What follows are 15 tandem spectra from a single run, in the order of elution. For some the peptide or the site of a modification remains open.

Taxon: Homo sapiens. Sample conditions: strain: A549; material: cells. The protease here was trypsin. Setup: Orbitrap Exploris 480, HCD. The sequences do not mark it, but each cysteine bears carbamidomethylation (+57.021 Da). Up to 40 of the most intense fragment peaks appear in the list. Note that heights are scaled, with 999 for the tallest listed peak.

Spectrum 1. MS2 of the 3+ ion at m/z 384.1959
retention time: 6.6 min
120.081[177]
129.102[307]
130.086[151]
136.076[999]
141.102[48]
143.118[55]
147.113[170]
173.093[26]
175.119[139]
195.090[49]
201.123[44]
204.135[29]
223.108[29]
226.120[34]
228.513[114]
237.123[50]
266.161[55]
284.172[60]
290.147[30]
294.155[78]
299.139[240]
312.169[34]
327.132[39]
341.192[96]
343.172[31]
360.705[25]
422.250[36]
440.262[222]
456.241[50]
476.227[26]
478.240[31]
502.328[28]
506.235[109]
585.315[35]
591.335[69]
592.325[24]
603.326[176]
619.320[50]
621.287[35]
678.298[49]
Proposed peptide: KDDFLGAAEGK - 90%
Elemental formula: C50H79N13O18 | Calculated monoisotopic mass: 1149.5666 Da | Precursor error: -0.6 ppm | Matched intensity: 25% | Protein match: Cell division cycle-associated protein 2 (CDCA2, Q69YH5)
Marked peaks: 120.081 = Imm-F | 129.102 = y1-H2O+ | 130.086 = y1-NH3+ | 147.113 = y1+ | 204.135 = y2+ | 226.120 = b2-H2O+ | 506.235 = b4+ | 619.320 = b5+

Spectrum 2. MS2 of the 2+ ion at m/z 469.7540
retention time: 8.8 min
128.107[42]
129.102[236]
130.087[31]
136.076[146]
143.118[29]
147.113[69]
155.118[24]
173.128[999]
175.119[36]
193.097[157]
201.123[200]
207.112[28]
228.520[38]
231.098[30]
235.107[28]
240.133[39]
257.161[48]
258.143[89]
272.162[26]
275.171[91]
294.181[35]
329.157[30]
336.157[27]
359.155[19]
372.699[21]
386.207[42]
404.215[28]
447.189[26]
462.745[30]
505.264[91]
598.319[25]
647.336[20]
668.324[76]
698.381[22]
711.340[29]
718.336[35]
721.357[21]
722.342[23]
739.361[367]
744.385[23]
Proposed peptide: KPHATEQK - 90%
Elemental formula: C40H67N13O13 | Calculated monoisotopic mass: 937.4981 Da | Precursor error: -5.0 ppm | Matched intensity: 21% | Protein match: TOG array regulator of axonemal microtubules protein 1 (TOGARAM1, Q9Y4F4)
Marked peaks: 129.102 = y1-H2O+ | 130.087 = y1-NH3+ | 147.113 = y1+ | 257.161 = y2-H2O+ | 258.143 = y2-NH3+ | 275.171 = y2+ | 386.207 = y3-H2O+ | 404.215 = y3+ | 505.264 = y4+

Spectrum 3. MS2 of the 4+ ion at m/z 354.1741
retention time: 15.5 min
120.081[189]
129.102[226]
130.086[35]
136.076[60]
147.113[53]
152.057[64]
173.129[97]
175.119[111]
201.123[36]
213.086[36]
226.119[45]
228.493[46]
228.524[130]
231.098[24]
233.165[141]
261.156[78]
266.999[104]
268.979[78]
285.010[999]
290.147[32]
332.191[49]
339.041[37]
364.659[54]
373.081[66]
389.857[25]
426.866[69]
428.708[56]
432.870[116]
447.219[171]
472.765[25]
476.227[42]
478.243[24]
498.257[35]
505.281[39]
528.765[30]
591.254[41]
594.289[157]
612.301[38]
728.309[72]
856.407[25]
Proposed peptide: VEETVKHDWDR - 90%
Elemental formula: C61H92N18O21 | Calculated monoisotopic mass: 1412.6684 Da | Precursor error: -0.8 ppm | Matched intensity: 14% | Protein match: Thioredoxin reductase 1, cytoplasmic (TXNRD1, Q16881)
Marked peaks: 175.119 = y1+ | 201.123 = a2+ | 290.147 = y2+ | 364.659 = y5++ | 428.708 = y6++ | 476.227 = y3+ | 478.243 = y7++ | 528.765 = y8++ | 591.254 = y4+ | 728.309 = y5+ | 856.407 = y6+

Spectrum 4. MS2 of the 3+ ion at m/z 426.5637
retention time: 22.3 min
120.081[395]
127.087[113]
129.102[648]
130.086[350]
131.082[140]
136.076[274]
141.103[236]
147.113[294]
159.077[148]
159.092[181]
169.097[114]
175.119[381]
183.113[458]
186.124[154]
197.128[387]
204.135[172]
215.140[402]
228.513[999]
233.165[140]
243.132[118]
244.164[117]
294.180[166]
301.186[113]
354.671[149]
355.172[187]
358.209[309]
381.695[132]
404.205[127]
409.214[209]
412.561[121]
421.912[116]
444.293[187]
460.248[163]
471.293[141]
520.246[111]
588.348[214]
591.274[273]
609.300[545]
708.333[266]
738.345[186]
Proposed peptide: RTTMATRTSPR - 60%; else MSLKGTTVTPDK - 10%
Another sequence also explains some of the peaks.
Marked peaks for the first candidate: 175.119 = y1+ | 460.248 = y4+

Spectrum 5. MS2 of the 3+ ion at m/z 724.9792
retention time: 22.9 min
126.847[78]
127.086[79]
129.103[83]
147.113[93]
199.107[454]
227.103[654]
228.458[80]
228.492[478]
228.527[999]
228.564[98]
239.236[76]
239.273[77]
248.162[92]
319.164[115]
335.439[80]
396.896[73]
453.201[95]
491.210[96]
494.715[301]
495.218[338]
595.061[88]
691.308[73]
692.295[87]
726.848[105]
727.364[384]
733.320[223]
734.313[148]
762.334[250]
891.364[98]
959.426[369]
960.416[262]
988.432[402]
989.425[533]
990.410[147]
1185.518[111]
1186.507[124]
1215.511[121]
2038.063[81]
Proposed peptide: KSCVEEPEPEPEAAEGDGDK - 90%
Elemental formula: C88H137N23O39S | Calculated monoisotopic mass: 2171.9165 Da | Precursor error: -0.3 ppm | Matched intensity: 38% | Protein match: Hepatoma-derived growth factor (HDGF, P51858)
Marked peaks: 129.103 = y1-H2O+ | 147.113 = y1+ | 199.107 = b2-NH3+ | 319.164 = y3+ | 453.201 = EPEP internal | 491.210 = y5+ | 494.715 = y10++ | 495.218 = y10++ M+1 | 733.320 = b6+ | 762.334 = y8+ | 891.364 = y9+ | 959.426 = b8+ | 988.432 = y10+ | 1185.518 = b10+

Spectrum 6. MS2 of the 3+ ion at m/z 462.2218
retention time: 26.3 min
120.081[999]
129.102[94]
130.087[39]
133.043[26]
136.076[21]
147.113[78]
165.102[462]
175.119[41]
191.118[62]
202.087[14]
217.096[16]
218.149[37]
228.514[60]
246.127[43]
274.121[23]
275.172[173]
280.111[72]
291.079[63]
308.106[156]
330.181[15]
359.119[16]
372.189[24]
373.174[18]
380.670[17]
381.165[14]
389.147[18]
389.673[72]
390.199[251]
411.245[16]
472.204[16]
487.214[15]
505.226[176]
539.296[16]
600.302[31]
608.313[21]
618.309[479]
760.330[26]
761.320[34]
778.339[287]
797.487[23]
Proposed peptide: FIEDTEMMIGAK - 90%
Elemental formula: C60H97N13O20S2 | Calculated monoisotopic mass: 1383.6414 Da | Precursor error: +1.5 ppm | Matched intensity: 46% | Protein match: Sodium- and chloride-dependent neutral and basic amino acid transporter B(0+) (SLC6A14, Q9UN76)
Marked peaks: 120.081 = Imm-F | 129.102 = y1-H2O+ | 130.087 = y1-NH3+ | 147.113 = y1+ | 218.149 = y2+ | 275.172 = y3+ | 372.189 = b3-H2O+ | 390.199 = b3+ | 487.214 = b4-H2O+ | 505.226 = b4+

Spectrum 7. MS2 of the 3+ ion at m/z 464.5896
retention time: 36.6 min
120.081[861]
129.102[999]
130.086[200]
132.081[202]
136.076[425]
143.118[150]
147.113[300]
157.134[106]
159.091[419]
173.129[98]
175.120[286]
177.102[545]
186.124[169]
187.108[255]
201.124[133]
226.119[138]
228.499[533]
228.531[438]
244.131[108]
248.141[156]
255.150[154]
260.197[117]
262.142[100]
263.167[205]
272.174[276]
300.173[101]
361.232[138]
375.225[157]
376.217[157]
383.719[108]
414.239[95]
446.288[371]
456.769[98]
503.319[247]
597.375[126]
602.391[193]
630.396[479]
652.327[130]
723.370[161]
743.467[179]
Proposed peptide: GKEVDNFVDKLK - 99%
Elemental formula: C62H102N16O20 | Calculated monoisotopic mass: 1390.7456 Da | Precursor error: +1.0 ppm | Matched intensity: 31% | Protein match: Coatomer subunit delta (ARCN1, P48444)
Marked peaks: 120.081 = Imm-F | 129.102 = y1-H2O+ | 130.086 = y1-NH3+ | 147.113 = y1+ | 186.124 = b2+ | 260.197 = y2+ | 414.239 = b4+ | 503.319 = y4+ | 602.391 = y5+

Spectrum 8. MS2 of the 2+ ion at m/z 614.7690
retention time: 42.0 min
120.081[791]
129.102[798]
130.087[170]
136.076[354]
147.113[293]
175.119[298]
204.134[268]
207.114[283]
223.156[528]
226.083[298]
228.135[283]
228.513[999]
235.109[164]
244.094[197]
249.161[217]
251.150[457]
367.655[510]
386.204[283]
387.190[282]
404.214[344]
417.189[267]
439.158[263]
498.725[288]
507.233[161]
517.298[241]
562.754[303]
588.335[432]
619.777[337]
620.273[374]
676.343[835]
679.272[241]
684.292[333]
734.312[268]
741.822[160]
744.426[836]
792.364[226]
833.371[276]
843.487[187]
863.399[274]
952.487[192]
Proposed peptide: FSMALCDQEK - 99%
Elemental formula: C51H81N13O18S2 | Calculated monoisotopic mass: 1227.5264 Da | Precursor error: -2.4 ppm | Matched intensity: 29% | Protein match: Cytosolic phospholipase A2 (PLA2G4A, P47712)
Marked peaks: 120.081 = Imm-F | 129.102 = y1-H2O+ | 130.087 = y1-NH3+ | 147.113 = y1+ | 207.114 = a2+ | 235.109 = b2+ | 386.204 = y3-H2O+ | 387.190 = y3-NH3+ | 404.214 = y3+ | 679.272 = y5+ | 792.364 = y6+ | 863.399 = y7+
Probably mixed in: HIDCAHVYQNENEVGVAIQEK, 4+, precursor 614.04. Ions: 251.150 = b2+ | 517.298 = y4+ | 588.335 = y5+ | 734.312 = b6+ | 744.426 = y7+ | 833.371 = b7+

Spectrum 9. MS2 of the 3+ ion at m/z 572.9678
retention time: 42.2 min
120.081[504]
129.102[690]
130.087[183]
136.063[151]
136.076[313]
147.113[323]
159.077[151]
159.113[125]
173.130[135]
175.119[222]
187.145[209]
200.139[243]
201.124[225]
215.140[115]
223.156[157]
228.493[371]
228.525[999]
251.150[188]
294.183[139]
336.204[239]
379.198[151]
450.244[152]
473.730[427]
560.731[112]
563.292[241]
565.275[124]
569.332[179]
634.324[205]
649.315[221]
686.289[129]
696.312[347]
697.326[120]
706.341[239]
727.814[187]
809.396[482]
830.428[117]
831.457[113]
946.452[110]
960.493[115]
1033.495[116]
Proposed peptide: VETSRVVHIMDFQR - 90%
Elemental formula: C74H121N23O22S | Calculated monoisotopic mass: 1715.8777 Da | Precursor error: +2.2 ppm | Matched intensity: 32% | Protein match: Matrin-3 (MATR3, P43243)
Marked peaks: 120.081 = Imm-F | 175.119 = y1+ | 201.124 = a2+ | 336.204 = VVH internal | 450.244 = y3+ | 473.730 = y7++ | 565.275 = y4+ | 634.324 = b11++ | 696.312 = y5+ | 809.396 = y6+ | 946.452 = y7+

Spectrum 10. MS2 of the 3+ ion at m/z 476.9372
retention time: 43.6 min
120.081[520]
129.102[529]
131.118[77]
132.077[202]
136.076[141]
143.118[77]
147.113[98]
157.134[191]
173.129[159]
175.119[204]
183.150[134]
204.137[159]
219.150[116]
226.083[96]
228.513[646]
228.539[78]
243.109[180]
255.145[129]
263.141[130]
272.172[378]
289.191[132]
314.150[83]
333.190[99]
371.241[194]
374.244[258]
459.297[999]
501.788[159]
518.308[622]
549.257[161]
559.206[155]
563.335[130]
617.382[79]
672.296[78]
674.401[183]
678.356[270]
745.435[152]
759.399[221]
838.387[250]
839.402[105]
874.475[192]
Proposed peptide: NQALKEAGVFVPR - 99%
Elemental formula: C64H105N19O18 | Calculated monoisotopic mass: 1427.7885 Da | Precursor error: +0.9 ppm | Matched intensity: 35% | Protein match: ATP-citrate synthase (ACLY, P53396)
Marked peaks: 120.081 = Imm-F | 175.119 = y1+ | 226.083 = b2-NH3+ | 243.109 = b2+ | 255.145 = y2-NH3+ | 272.172 = y2+ | 371.241 = y3+ | 501.788 = y9++ | 518.308 = y4+ | 617.382 = y5+ | 674.401 = y6+ | 745.435 = y7+ | 874.475 = y8+

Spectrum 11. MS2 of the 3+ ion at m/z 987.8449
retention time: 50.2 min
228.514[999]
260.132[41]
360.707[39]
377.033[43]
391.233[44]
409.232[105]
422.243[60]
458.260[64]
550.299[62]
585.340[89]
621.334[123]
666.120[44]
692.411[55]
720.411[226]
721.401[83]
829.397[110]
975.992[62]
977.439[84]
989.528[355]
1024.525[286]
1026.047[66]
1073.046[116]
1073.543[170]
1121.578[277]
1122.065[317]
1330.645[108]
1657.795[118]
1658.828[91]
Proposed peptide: PAGPVQAVPPPPPVPTEPKQPTEEEASSK - 90%
Elemental formula: C132H209N33O44 | Calculated monoisotopic mass: 2960.5131 Da | Precursor error: -0.1 ppm | Matched intensity: 47% | Protein match: Splicing factor 3A subunit 1 (SF3A1, Q15459)
Marked peaks: 391.233 = VPPP internal | 422.243 = b5+ | 550.299 = b6+ | 585.340 = PPPPPV internal | 621.334 = b7+ | 692.411 = a8+ | 720.411 = b8+ | 829.397 = y15++ | 975.992 = y18++ | 977.439 = y9+ | 1024.525 = y19++ | 1073.046 = y20++ | 1073.543 = y20++ M+1 | 1121.578 = y21++ | 1330.645 = y12+ | 1657.795 = y15+

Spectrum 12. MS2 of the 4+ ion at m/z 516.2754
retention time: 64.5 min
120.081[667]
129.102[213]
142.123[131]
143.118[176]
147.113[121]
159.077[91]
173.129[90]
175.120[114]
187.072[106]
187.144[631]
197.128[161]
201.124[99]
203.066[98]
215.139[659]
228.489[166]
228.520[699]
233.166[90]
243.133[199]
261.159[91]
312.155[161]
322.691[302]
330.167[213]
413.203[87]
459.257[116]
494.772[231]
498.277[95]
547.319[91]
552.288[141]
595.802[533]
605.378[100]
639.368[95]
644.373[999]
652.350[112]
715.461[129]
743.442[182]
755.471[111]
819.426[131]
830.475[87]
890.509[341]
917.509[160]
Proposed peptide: KMGNLSQLSSGEDKWLLR - 90%
Elemental formula: C89H148N26O28S | Calculated monoisotopic mass: 2061.0677 Da | Precursor error: +2.3 ppm | Matched intensity: 13% | Protein match: Nuclear receptor coactivator 4 (NCOA4, Q13772)
Marked peaks: 175.120 = y1+ | 413.203 = b4-H2O+ | 552.288 = b11++ | 595.802 = y10++ | 652.350 = y11++ | 715.461 = y5+ | 830.475 = y6+
Probably mixed in: LTLDTIFVPNTGKK, 3+, precursor 516.30. Ions: 147.113 = y1+ | 215.139 = b2+ | 547.319 = y5+ | 644.373 = y6+ | 743.442 = y7+ | 890.509 = y8+

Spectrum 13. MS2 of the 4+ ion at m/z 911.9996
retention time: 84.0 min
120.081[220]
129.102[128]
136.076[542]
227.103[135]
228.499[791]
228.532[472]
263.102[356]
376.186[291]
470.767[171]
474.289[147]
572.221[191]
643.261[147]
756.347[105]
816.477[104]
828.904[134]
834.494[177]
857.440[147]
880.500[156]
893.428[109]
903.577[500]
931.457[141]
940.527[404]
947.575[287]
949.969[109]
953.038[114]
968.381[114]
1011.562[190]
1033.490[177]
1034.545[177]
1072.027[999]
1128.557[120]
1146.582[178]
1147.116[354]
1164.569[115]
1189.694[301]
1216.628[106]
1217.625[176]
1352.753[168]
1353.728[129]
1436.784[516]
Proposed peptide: LLHINATALLEYPEYSGPLLPASAVAPGPSALDRK - 60%
Marked peaks: 129.102 = y1-H2O+ | 136.076 = Imm-Y | 470.767 = y9++ | 474.289 = b9++ | 816.477 = b8-H2O+ | 834.494 = b8+ | 880.500 = y18++ | 940.527 = y9+ | 947.575 = b9+ | 1011.562 = y10+ | 1147.116 = y23++ | 1189.694 = b11+ | 1352.753 = b12+ | 1436.784 = y15+

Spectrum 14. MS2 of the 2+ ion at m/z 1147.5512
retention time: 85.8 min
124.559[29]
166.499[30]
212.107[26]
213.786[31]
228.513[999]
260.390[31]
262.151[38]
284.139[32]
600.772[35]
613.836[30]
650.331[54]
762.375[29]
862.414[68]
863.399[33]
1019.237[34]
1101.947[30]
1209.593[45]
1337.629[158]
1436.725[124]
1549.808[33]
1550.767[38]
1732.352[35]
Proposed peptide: APWCETIVGAFSLPDQYSPR - 90%
Elemental formula: C104H152N26O31S | Calculated monoisotopic mass: 2293.0838 Da | Precursor error: +1.8 ppm | Matched intensity: 17% | Protein match: Sulfotransferase 2B1 (SULT2B1, O00204)
Marked peaks: 650.331 = y5+ | 862.414 = y7+ | 1209.593 = y10+ | 1436.725 = y13+ | 1549.808 = y14+

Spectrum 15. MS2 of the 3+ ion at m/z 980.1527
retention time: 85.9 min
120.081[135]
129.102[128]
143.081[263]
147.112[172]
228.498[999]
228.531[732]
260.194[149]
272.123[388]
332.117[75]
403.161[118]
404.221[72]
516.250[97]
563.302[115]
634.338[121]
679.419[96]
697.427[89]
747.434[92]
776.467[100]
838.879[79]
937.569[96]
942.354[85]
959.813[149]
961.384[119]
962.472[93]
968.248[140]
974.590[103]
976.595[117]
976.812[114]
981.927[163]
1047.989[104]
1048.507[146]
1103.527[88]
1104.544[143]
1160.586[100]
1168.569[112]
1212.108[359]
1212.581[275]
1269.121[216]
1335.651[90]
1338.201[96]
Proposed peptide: AAEMLSQLDLFSRNEDLEEIASTDLK - 90%
Elemental formula: C125H204N32O47S | Calculated monoisotopic mass: 2937.4277 Da | Precursor error: +2.9 ppm | Matched intensity: 36% | Protein match: Immunoglobulin-binding protein 1 (IGBP1, P78318)
Marked peaks: 120.081 = Imm-F | 129.102 = y1-H2O+ | 143.081 = b2+ | 147.112 = y1+ | 260.194 = y2+ | 272.123 = b3+ | 403.161 = b4+ | 516.250 = b5+ | 563.302 = y5+ | 634.338 = y6+ | 747.434 = y7+ | 1047.989 = y18++ | 1104.544 = y19++ | 1168.569 = y20++ | 1212.108 = y21++